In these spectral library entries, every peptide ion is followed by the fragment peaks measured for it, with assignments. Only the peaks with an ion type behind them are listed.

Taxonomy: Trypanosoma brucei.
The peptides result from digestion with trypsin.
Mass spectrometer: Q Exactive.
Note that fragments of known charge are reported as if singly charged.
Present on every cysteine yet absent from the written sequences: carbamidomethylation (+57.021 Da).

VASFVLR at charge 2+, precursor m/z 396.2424
<peaks>
Mz 120.081 Int 166 [imm F]
Mz 143.118 Int 445 [a2]
Mz 158.092 Int 41 [y1-NH3]
Mz 171.113 Int 250 [b2]
Mz 175.119 Int 278 [y1]
Mz 258.145 Int 40 [b3]
Mz 271.177 Int 105 [y2-NH3]
Mz 288.203 Int 176 [y2]
Mz 334.179 Int 59 [internal-SFV]
Mz 387.272 Int 181 [y3]
Mz 534.341 Int 162 [y4]
Mz 603.358 Int 50 [y5-H2O]
Mz 621.372 Int 999 [y5]
Mz 674.398 Int 102 [y6-H2O]
Mz 692.410 Int 558 [y6]
</peaks>
Confidence: 99%

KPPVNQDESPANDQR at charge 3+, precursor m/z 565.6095
<peaks>
Mz 101.071 Int 93 [imm Q]
Mz 102.056 Int 94 [imm E]
Mz 175.120 Int 88 [y1]
Mz 226.152 Int 69 [b2]
Mz 303.178 Int 290 [y2]
Mz 532.247 Int 130 [y4]
Mz 603.285 Int 240 [y5]
Mz 700.338 Int 999 [y6]
Mz 779.400 Int 69 [b7]
Mz 787.370 Int 109 [y7]
Mz 908.449 Int 75 [b8]
Mz 995.469 Int 102 [b9]
</peaks>
Confidence: 99%

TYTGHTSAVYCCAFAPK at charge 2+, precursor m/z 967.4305
<peaks>
Mz 110.072 Int 440 [imm H]
Mz 120.081 Int 190 [imm F]
Mz 129.103 Int 292 [y1-H2O]
Mz 130.087 Int 55 [y1-NH3]
Mz 136.076 Int 245 [imm Y]
Mz 147.113 Int 212 [y1]
Mz 169.097 Int 68 [internal-AP]
Mz 226.156 Int 87 [y2-H2O]
Mz 237.123 Int 182 [a2]
Mz 244.166 Int 999 [y2]
Mz 265.119 Int 101 [b2]
Mz 296.135 Int 57 [internal-TGH]
Mz 315.202 Int 262 [y3]
Mz 397.185 Int 68 [internal-TGHT]
Mz 532.250 Int 168 [b10-H2O²⁺]
Mz 560.256 Int 84 [b5]
Mz 633.299 Int 37 [a6]
Mz 661.293 Int 176 [b6]
Mz 730.316 Int 93 [b7-H2O]
Mz 748.331 Int 47 [b7]
Mz 756.341 Int 42 [y13²⁺]
Mz 819.364 Int 63 [b8]
Mz 853.371 Int 57 [y7]
Mz 918.427 Int 364 [b9]
Mz 1016.422 Int 139 [y8]
Mz 1081.481 Int 47 [b10]
Mz 1186.534 Int 83 [y10]
Mz 1273.557 Int 120 [y11]
Mz 1374.600 Int 201 [y12]
</peaks>
Confidence: 99%